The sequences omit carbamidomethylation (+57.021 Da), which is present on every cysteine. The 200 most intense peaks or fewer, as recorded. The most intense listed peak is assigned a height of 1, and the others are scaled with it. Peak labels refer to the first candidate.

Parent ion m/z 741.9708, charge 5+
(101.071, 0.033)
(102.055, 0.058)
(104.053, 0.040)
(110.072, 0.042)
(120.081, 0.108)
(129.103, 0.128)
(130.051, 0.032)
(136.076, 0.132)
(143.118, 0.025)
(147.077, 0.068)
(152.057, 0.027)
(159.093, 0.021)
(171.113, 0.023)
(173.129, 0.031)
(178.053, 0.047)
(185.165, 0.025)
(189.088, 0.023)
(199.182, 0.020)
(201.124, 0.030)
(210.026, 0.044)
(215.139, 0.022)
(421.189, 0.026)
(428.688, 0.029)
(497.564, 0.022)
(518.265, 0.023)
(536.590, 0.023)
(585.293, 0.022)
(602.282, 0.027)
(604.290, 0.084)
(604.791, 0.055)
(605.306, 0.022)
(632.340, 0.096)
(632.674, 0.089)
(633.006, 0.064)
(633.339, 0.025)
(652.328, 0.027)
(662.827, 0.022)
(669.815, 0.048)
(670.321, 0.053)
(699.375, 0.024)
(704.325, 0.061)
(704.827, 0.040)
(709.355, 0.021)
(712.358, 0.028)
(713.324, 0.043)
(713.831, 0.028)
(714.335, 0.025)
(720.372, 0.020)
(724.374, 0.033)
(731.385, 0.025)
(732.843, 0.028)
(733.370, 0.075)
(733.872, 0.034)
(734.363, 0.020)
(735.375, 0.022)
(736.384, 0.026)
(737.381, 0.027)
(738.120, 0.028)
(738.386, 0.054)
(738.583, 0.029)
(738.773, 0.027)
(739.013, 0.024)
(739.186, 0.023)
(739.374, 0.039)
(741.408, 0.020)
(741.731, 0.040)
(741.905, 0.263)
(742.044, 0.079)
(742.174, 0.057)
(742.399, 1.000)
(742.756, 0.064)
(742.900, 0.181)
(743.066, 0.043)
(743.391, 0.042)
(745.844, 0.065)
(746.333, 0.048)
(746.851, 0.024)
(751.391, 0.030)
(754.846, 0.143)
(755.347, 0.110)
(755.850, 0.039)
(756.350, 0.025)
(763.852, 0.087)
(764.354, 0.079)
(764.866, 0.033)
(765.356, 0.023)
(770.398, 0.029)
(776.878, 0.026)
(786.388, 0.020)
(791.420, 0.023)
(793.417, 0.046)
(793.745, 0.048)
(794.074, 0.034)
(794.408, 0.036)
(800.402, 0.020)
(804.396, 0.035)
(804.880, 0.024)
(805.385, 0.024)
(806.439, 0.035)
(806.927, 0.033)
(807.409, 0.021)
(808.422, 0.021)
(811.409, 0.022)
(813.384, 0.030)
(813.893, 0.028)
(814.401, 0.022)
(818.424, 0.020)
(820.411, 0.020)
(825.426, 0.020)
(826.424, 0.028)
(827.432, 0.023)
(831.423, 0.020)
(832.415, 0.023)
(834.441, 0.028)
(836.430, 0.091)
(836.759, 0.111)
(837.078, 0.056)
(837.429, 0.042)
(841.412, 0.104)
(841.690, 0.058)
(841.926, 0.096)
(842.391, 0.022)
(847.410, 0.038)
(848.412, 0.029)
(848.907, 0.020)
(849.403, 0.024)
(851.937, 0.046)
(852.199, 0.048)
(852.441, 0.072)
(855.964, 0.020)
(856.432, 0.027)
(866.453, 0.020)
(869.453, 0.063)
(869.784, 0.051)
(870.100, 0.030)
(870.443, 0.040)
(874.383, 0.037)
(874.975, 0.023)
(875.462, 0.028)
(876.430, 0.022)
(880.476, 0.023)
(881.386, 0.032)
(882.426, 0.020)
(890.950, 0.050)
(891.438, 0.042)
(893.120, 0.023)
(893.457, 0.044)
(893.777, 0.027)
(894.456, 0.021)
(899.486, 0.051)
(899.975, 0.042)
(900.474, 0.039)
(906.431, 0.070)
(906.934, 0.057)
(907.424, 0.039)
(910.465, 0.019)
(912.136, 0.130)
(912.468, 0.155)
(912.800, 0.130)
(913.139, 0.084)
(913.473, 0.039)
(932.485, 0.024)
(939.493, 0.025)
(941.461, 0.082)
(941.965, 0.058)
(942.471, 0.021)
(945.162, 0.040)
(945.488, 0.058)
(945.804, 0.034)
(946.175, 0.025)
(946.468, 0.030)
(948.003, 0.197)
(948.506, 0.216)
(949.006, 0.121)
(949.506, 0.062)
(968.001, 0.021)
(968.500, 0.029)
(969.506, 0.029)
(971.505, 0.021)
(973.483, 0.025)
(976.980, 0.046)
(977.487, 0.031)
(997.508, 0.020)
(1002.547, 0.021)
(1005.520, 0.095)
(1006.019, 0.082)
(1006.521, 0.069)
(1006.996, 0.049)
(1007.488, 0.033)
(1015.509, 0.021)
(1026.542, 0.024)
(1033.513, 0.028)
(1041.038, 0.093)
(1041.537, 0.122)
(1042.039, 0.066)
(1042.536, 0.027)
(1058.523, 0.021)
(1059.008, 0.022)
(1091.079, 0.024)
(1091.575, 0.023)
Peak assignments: 101.07: Q immonium, 104.05: M immonium, 110.07: H immonium, 120.08: F immonium, 130.05: y1-NH3, 147.08: y1, 518.27: b9^2, 604.29: b11^2, 604.79: b11^2 M+1, 632.34: y16^3, 632.67: y16^3 M+1, 633.01: y16^3 M+2, 633.34: y16^3 M+3, 669.82: b12^2, 670.32: b12^2 M+1, 704.33: b13-H2O^2, 704.83: b13-H2O^2 M+1, 713.32: b13^2, 713.83: b13^2 M+1, 714.34: b13^2 M+2, 754.85: b14-H2O^2, 755.35: b14-H2O^2 M+1, 755.85: b14-H2O^2 M+2, 756.35: b14-H2O^2 M+3, 763.85: b14^2, 764.35: b14^2 M+1, 804.40: b15-H2O^2, 804.88: b15-NH3^2, 805.39: b15-NH3^2 M+1, 806.44: y13^2, 807.41: b7, 813.38: b15^2, 813.89: b15^2 M+1, 814.40: b15^2 M+2, 855.96: y14^2, 890.95: y15-NH3^2, 899.49: y15^2, 906.43: b17^2, 906.93: b17^2 M+1, 910.47: y7-NH3, 939.49: y16-NH3^2, 948.00: y16^2, 948.51: y16^2 M+1, 949.01: y16^2 M+2, 949.51: y16^2 M+3, 997.51: y8-NH3, 1005.52: y17^2, 1006.02: y17^2 M+1, 1006.52: y17^2 M+2, 1041.04: y18^2, 1041.54: y18^2 M+1, 1042.04: y18^2 M+2, 1042.54: y18^2 M+3
Top candidate: KIAQNDHDLGDMSTVADPSVISHLFSHRCLTIQ - 90%
Monoisotopic mass: 3704.8039 Da
Error: +3.7 ppm
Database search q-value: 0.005
Source protein: Acetyl-coenzyme A synthetase, cytoplasmic (ACSS2, Q9NR19)
Position in protein: 669-701
Species: Homo sapiens
Observed mass: 3704.818 Da
Order not fixed by the main ion series: K1-H7, D8-L9, G10-D11, I21-I32

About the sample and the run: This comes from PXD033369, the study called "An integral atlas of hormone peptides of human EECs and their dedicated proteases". Origin (species): Homo sapiens. Peptides were produced with trypsin as the protease. The instrument used was Orbitrap Exploris 480.